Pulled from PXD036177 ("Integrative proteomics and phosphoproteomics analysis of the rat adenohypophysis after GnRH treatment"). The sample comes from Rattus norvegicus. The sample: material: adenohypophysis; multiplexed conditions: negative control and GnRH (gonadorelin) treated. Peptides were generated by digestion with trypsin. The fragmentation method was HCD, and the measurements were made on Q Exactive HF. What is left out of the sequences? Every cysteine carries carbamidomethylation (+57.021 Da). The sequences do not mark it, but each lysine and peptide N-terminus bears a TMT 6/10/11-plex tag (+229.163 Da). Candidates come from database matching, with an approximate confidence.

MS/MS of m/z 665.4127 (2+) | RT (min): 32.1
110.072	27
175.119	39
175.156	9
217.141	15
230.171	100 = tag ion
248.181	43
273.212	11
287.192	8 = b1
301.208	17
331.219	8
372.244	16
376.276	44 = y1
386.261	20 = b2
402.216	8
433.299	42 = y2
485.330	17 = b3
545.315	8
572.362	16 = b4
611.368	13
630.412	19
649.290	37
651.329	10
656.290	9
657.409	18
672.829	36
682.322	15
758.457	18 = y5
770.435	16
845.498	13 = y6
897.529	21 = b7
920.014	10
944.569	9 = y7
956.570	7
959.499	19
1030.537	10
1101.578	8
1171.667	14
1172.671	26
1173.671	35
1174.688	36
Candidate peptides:
1. GVVSPIDGK: high
Modifications: only the fixed ones | Theoretical neutral mass: 1328.8069 Da | Bonds covered: 6 of 8 | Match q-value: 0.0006 | Source protein: Zinc finger FYVE domain-containing protein (Zfyve9, A6JYW0) | Location: 1251-1259 | Taxon: Rattus norvegicus | Measured neutral mass: 1328.811 Da | Order not fixed by the main ion series: P5-D7